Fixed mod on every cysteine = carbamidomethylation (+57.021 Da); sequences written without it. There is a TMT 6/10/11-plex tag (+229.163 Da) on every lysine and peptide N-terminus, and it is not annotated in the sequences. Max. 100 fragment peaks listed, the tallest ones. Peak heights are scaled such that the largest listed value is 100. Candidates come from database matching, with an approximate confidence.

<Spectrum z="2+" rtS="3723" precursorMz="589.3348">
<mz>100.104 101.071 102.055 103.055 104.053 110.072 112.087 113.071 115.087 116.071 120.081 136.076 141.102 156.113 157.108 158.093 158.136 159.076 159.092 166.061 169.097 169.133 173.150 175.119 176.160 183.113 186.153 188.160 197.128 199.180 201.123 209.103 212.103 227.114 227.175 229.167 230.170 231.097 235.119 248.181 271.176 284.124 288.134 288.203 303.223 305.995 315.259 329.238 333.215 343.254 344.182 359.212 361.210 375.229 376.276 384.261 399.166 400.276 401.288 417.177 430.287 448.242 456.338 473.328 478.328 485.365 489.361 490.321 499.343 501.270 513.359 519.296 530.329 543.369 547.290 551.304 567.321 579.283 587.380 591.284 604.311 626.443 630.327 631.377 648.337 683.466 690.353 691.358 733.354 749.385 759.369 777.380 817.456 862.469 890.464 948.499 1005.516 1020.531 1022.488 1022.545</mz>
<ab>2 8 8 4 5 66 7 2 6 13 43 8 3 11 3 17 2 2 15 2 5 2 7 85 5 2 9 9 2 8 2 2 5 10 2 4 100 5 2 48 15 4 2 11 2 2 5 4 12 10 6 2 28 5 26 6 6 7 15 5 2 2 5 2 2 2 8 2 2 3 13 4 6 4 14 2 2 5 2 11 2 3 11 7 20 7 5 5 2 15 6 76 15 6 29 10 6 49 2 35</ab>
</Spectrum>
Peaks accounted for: 102.055 [E immonium]; 104.053 [M immonium]; 112.087 [R-NH3 immonium]; 157.108 [y1-H2O]; 158.093 [y1-NH3]; 159.092 [W immonium]; 175.119 [y1]; 230.170 [whole tag]; 271.176 [y2-NH3]; 288.203 [y2]; 333.215 [a1]; 344.182 [TEL internal]; 361.210 [b1]; 384.261 [y3-NH3]; 399.166 [WTE-H2O internal]; 401.288 [y3]; 417.177 [WTE internal]; 519.296 [a2]; 530.329 [y4]; 547.290 [b2]; 630.327 [b3-H2O]; 631.377 [y5]; 648.337 [b3]; 749.385 [a4]; 759.369 [b4-H2O]; 777.380 [b4]; 817.456 [y6]; 862.469 [a5]; 890.464 [b5]
Rank 1: MWTELIR
Estimated probability: 99%
Mods: only the fixed ones
Monoisotopic mass: 1176.6528 Da
Share of listed intensity explained: 49%
Cleavages seen: 6 of 6
Protein: NADH dehydrogenase [ubiquinone] iron-sulfur protein 8, mitochondrial (Ndufs8, Q8K3J1)
Location: 62-68
Specificity: one end was not made by the enzyme

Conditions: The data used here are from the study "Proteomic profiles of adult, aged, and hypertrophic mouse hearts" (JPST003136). Biological source: Mus musculus. Recorded for this sample: strain: C57BL/6J; material: heart left ventricle. Proteins were digested with trypsin. Run on Q Exactive, fragmented with HCD.